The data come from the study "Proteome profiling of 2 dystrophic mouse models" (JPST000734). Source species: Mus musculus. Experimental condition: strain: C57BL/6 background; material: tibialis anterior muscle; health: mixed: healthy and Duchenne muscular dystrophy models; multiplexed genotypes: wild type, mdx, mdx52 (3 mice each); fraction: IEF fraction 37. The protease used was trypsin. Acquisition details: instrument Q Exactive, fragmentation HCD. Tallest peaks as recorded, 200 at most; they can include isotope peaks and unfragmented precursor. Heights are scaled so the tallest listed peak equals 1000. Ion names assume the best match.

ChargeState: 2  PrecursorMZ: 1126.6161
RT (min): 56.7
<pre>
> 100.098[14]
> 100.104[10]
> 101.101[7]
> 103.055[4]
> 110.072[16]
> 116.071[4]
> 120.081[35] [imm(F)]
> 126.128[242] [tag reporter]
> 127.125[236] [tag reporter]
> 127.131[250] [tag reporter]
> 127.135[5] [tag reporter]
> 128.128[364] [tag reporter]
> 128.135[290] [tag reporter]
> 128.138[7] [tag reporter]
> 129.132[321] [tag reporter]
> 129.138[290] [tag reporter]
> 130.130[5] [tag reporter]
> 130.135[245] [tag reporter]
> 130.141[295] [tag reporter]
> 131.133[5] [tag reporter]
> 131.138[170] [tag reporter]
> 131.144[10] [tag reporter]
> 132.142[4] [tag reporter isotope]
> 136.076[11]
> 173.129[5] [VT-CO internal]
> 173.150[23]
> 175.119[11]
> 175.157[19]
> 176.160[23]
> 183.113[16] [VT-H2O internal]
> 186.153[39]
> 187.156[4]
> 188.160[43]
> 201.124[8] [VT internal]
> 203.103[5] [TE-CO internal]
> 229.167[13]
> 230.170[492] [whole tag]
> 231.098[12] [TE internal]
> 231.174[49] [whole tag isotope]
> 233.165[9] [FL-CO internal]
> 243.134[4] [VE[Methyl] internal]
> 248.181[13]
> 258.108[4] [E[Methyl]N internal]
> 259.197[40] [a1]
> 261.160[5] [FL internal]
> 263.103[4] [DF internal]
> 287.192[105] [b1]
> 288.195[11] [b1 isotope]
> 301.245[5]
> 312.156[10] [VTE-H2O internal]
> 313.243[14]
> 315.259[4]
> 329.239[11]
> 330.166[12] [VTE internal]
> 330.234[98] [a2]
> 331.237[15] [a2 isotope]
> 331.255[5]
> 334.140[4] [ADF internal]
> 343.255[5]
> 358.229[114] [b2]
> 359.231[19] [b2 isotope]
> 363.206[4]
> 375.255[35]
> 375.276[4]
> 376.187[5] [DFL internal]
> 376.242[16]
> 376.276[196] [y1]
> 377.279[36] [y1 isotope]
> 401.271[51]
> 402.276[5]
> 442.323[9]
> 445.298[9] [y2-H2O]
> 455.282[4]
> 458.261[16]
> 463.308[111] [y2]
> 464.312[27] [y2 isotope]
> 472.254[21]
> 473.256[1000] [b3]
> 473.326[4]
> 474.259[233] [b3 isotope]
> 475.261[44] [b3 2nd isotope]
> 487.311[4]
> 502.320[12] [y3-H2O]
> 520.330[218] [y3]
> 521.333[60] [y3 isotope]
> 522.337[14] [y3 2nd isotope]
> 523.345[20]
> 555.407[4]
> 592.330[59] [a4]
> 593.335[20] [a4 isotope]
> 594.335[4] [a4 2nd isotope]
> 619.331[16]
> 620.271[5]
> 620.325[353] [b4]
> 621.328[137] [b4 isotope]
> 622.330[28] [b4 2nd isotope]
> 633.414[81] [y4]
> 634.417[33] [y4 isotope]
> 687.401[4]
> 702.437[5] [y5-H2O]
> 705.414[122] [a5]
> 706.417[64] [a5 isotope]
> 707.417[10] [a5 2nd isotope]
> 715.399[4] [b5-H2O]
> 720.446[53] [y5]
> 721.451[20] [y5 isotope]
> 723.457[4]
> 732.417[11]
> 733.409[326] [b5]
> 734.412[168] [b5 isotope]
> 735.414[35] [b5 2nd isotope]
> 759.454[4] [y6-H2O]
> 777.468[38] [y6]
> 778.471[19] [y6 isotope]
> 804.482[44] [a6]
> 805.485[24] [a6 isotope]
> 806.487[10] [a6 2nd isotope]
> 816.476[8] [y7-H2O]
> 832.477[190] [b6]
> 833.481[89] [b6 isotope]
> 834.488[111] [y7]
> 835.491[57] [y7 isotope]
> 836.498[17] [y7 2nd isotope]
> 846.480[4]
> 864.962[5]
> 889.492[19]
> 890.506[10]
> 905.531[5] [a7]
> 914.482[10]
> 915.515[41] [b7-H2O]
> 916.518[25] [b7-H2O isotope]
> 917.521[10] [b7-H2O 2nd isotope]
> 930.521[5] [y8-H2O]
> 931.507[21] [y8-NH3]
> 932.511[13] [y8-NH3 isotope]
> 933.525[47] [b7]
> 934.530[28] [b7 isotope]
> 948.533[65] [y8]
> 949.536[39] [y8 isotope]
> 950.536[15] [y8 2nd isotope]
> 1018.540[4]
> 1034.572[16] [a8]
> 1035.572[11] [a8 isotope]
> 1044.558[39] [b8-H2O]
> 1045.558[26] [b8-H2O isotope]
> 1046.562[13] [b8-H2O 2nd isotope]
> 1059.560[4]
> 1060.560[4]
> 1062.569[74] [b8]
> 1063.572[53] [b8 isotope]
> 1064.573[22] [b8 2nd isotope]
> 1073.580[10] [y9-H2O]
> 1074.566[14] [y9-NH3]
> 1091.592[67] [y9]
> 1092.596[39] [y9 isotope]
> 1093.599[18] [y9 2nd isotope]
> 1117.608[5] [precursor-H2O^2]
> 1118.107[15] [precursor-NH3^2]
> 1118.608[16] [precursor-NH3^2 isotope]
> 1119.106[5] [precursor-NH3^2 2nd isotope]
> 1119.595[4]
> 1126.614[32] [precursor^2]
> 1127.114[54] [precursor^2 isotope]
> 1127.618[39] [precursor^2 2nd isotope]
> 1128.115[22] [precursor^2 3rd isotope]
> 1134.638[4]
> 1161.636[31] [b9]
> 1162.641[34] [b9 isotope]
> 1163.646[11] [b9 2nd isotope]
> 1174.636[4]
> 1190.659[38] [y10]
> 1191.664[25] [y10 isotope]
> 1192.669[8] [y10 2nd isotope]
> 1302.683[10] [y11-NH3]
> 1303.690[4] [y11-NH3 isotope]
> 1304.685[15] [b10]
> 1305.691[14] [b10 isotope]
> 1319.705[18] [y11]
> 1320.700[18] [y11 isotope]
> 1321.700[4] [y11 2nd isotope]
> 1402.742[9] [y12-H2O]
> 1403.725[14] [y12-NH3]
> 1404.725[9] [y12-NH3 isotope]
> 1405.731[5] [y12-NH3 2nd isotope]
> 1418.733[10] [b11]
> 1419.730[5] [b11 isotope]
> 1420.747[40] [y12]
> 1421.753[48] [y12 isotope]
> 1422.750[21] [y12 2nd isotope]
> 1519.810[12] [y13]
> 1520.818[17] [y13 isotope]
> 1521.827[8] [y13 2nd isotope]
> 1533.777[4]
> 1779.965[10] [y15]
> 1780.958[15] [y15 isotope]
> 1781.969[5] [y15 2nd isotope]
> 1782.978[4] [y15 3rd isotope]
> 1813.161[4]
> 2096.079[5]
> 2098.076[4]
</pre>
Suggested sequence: [TMT6plex]-GADFLVTEVE[Methyl]NGGSLGSK[TMT6plex], probability 90%
Chemical formula: C93[13C]8H164N22[15N]2O33
Monoisotopic mass: 2251.2102 Da
Mass error: +3.3 ppm
Matched intensity: 94%